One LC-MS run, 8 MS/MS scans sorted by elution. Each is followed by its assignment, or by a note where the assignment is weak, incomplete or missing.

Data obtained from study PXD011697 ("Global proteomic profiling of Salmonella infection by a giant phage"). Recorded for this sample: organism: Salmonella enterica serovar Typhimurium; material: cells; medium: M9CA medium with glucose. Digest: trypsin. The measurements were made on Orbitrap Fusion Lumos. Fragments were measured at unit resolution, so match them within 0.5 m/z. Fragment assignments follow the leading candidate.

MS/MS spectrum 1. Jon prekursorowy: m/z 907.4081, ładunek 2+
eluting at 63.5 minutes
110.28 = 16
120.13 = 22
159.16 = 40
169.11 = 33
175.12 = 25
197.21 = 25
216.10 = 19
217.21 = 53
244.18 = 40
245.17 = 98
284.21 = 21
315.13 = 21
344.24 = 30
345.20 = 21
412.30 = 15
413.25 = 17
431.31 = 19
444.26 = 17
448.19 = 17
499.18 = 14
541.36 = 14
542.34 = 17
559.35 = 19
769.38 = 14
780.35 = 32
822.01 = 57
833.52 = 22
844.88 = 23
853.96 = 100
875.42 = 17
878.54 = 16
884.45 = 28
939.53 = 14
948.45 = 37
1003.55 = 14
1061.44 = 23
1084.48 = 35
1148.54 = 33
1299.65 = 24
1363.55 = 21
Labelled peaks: 245.17: b2 | 217.21: a2 | 344.24: b3 | 175.12: y1 | 431.31: b4 | 559.35: b5 | 413.25: b4-H2O | 542.34: b5-NH3 | 541.36: b5-H2O | 1003.55: b9
Best match: FPVSQSIDELM(+31.99)EAC(+57.02)R (highly likely)

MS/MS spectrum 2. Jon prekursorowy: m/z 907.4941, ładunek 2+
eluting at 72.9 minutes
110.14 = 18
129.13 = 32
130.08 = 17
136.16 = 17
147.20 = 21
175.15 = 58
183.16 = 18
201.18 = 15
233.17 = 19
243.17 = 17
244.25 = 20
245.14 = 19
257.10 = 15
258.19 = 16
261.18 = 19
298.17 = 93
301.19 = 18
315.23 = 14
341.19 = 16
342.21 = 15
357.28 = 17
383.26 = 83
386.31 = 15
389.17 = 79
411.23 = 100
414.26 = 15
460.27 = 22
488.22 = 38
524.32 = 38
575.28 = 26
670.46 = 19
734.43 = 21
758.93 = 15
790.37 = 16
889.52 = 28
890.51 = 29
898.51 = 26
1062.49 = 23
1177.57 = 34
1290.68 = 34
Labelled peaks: 411.23: b4 | 298.17: b3 | 383.26: a4 | 524.32: b5 | 1290.68: y11 | 1177.57: y10 | 129.13: y1-H2O | 890.51: y7 | 898.51: p-H2O 2+ | 1062.49: y9 | 147.20: y1 | 734.43: y6 or b7-H2O | 183.16: b2 | 258.19: y2-NH3 | 257.10: y2-H2O | 386.31: y3-NH3 | 758.93: y13 2+
Best match: (+26.02)-VGDIIIDTARPFSQQK (highly likely)

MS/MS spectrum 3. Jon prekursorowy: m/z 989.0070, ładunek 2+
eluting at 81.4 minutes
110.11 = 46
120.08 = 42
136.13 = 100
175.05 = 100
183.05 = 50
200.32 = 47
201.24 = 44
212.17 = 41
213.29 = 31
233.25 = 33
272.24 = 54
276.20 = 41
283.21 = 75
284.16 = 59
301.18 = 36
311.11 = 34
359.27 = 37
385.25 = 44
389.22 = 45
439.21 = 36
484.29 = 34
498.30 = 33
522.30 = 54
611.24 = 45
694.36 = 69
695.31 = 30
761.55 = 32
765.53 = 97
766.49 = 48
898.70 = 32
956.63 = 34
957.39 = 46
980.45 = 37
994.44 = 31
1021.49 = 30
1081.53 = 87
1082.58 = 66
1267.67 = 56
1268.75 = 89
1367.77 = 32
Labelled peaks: 175.05: y1 | 765.53: y7 | 1081.53: y10 | 283.21: a2 | 694.36: y6 | 1082.58: y10 M+1 | 1267.67: y12 | 522.30: b4-H2O | 272.24: y2 | 766.49: y7 M+1 | 611.24: b5 | 385.25: y3 | 120.08: immonium F | 439.21: b3 | 311.11: b2 | 498.30: y4 | 994.44: y9 | 695.31: y6 M+1
Best match: YFQTAVSVSNDAPVLLD(-18.01)R (highly likely)

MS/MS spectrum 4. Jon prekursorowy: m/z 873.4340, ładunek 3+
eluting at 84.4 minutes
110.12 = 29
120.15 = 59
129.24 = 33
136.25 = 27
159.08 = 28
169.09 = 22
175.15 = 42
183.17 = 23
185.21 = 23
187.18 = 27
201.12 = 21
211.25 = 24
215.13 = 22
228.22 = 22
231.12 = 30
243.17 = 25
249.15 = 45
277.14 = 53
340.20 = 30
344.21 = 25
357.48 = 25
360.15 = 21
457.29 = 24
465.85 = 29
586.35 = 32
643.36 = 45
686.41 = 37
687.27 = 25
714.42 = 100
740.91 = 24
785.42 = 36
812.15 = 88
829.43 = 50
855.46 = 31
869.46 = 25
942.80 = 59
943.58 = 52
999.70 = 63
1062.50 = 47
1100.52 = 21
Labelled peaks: 812.15: y13 2+ | 120.15: immonium F | 277.14: b2 | 249.15: a2 | 175.15: y1 | 465.85: y7 2+ | 110.12: immonium H | 1100.52: b18 2+ | 360.15: b3-H2O
Best match: FETEIIFDHINN(+0.98)VDLQNRPFR (less likely); or FETEIIFDHIN(+0.98)NVDLQNRPFR (less likely); or FETEIIFDHINNVDLQ(+0.98)NRPFR (less likely); or TDLDKLVIEM(+15.99)ETNGTIDPEEAIR (less likely)

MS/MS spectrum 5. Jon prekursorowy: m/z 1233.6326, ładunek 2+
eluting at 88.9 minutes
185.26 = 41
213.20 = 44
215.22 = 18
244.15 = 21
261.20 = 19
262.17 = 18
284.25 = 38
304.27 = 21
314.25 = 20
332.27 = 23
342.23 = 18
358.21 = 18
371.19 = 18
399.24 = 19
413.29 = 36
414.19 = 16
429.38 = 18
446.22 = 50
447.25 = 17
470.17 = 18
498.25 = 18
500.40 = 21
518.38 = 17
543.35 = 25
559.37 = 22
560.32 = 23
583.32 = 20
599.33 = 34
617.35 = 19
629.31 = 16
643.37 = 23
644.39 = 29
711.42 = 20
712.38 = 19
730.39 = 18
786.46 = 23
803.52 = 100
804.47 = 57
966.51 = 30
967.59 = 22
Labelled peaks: 803.52: y7 | 804.47: y7 M+1 | 446.22: y4 | 213.20: b2 | 185.26: a2 | 599.33: b6-H2O | 966.51: y8 | 332.27: y3 | 786.46: y7-NH3 | 967.59: y8 M+1 | 559.37: y5 | 244.15: y2-NH3 | 314.25: b3 | 617.35: b6 | 261.20: y2 | 730.39: b7 | 498.25: b5-H2O | 447.25: y4 M+1
Best match: VLTSDTLQAELAEQYPFLNANK with an M+1 precursor (almost certain)

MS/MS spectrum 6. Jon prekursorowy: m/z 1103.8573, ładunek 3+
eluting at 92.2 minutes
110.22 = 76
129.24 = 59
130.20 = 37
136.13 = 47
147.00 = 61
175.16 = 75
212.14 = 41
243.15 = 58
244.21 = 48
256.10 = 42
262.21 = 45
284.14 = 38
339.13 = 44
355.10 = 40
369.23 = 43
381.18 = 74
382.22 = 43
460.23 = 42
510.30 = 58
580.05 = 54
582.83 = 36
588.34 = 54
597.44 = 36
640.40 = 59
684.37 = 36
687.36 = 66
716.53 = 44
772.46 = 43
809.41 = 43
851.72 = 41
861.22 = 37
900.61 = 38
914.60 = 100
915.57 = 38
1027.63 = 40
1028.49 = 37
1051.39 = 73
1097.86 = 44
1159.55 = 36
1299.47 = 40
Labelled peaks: 914.60: y8 | 110.22: immonium H | 175.16: y1 | 687.36: y6 | 640.40: y11 2+ | 243.15: b2 | 588.34: y5 | 136.13: immonium Y | 1097.86: p-H2O 3+ | 772.46: y21 3+ | 809.41: b8 | 460.23: y4 | 1027.63: y9 | 900.61: y16 2+ | 915.57: y8 M+1 | 582.83: y10 2+
Best match: ELGEHN(+0.98)GAEGSLEADYQAASDHLNLVQTALR (more likely than not)

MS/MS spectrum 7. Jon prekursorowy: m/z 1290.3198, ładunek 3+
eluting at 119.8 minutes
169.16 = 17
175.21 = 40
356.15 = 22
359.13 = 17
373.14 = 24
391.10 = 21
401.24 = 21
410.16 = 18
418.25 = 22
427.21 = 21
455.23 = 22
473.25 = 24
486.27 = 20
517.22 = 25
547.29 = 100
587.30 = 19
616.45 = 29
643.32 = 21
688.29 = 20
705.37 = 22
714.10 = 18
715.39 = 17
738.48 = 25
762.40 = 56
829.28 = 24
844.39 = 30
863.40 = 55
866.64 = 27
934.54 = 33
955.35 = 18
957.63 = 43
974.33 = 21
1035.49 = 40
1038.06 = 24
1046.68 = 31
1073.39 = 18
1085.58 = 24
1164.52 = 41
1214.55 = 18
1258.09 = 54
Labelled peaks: 547.29: y4 | 762.40: y7 | 863.40: y8 | 957.63: y27 3+ | 1164.52: y11 | 1035.49: y10 | 175.21: y1 | 934.54: y9 | 1046.68: b21 2+ | 473.25: b5 | 455.23: b5-H2O | 705.37: y6 | 688.29: y6-NH3 | 714.10: b15 2+ | 359.13: b4 | 169.16: b2-H2O
Best match: VSATNPGGLSDKLADYFAGNLAVIDTLETATGGTPFQR with an M+1 precursor (highly likely)

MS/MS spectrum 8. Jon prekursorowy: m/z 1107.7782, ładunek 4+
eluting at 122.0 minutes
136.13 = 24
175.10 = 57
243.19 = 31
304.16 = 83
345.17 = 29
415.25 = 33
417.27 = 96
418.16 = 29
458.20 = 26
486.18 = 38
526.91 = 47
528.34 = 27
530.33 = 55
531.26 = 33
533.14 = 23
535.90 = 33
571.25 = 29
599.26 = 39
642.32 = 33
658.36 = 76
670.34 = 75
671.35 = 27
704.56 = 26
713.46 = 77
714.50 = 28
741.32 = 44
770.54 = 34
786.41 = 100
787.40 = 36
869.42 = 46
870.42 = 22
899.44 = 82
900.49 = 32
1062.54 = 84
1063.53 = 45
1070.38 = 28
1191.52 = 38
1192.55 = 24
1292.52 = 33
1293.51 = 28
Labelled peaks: 786.41: y6 | 417.27: y3 | 1062.54: y8 | 304.16: y2 | 899.44: y7 | 658.36: y5 | 670.34: b6 | 175.10: y1 | 530.33: y4 | 869.42: b8 | 1063.53: y8 M+1 | 741.32: b7 | 599.26: b5 | 1191.52: y9 | 486.18: b4 | 787.40: y6 M+1 | 1292.52: y10 | 900.49: y7 M+1 | 418.16: y3 M+1 | 571.25: a5 | 1070.38: b10 | 1293.51: y10 M+1 | 671.35: b6 M+1 | 458.20: a4 | 136.13: immonium Y | 1192.55: y9 M+1 | 870.42: b8 M+1
Best match: APVW(+31.99)LAAQNSLNQLSEQC(+57.02)GEEFTSSQEVTEYLQQLLER (less likely)